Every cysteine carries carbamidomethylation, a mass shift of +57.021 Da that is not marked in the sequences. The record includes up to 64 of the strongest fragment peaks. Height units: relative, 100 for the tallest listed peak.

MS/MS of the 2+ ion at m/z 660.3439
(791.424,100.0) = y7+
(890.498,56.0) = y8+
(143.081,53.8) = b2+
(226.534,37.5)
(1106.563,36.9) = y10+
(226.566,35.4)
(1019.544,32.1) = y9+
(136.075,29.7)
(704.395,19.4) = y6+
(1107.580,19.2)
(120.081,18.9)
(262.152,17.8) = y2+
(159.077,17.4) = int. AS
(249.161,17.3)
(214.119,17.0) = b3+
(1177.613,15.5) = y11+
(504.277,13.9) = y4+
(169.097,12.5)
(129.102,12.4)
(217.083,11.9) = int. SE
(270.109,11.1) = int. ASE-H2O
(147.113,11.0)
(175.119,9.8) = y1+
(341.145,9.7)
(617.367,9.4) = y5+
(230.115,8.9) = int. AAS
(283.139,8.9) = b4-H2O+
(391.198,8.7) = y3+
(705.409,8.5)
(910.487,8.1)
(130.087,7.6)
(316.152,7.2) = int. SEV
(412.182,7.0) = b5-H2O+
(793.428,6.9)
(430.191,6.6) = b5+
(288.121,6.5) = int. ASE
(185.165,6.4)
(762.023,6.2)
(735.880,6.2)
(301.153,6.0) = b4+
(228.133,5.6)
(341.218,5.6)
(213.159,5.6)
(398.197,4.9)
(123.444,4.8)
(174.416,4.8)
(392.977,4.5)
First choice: AAASEVSSILESR
Confidence: almost certain
Mods: none
Chemical formula: C54H94N16O22
Calculated mass: 1318.6729 Da
Bonds covered: 11 of 12

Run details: Species sampled: Fomitopsis pinicola. Proteins were digested with trypsin. The peptides were measured on Orbitrap Exploris 480.